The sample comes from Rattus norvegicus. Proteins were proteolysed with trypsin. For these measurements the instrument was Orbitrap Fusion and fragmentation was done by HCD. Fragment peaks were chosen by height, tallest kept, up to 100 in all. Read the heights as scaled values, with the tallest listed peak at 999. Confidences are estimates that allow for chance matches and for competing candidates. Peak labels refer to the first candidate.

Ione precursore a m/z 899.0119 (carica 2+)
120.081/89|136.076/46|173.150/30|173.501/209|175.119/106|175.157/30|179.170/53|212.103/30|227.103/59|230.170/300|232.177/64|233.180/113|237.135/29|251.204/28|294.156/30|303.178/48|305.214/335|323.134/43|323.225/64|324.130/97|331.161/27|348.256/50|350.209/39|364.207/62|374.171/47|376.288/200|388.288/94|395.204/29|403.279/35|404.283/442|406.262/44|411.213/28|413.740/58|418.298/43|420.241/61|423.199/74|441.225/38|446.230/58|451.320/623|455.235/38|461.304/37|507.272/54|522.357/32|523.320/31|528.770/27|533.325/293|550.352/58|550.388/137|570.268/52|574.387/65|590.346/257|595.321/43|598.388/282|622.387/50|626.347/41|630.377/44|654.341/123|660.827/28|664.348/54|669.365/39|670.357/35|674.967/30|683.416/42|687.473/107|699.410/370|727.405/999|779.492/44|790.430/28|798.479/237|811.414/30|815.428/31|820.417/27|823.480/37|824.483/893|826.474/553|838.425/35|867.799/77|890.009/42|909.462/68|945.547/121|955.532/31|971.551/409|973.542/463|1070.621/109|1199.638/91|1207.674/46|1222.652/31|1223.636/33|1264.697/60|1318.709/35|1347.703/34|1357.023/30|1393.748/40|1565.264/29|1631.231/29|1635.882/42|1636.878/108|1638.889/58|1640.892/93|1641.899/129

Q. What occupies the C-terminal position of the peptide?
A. Lysine [K].

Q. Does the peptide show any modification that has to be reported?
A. Yes. On the peptide: a TMTpro tag on the N-terminus and a TMTpro tag on K10.

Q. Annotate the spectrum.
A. 120.081 imm. F; 227.103 int(PE); 237.135 int(HV); 294.156 int(GHV); 305.214 cleaved tag; 324.130 int(EGH); 374.171 int(FPE); 376.288 a1; 404.283 b1; 413.740 b5++; 423.199 int(EGHV); 441.225 int(GHVF); 451.320 y1; 533.325 b2; 590.346 b3; 598.388 y2; 699.410 a4; 727.405 b4; 798.479 a5; 824.483 y4; 826.474 b5; 890.009 p-H2O++; 945.547 a6; 955.532 b6-H2O; 971.551 y5; 973.542 b6; 1070.621 y6; 1199.638 b8; 1207.674 y7; 1264.697 y8; 1393.748 y9

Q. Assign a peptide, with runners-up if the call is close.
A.
1. (+304.21)-VEGHVFPEFK(+304.21) | 0.99

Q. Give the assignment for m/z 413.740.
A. The peak at m/z 413.740 is the ion b5++, which here means the first 5 residues (VEGHV), charge 2+.

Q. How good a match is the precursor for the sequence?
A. m/z (calc) = 899.0132; error = -1.4 ppm.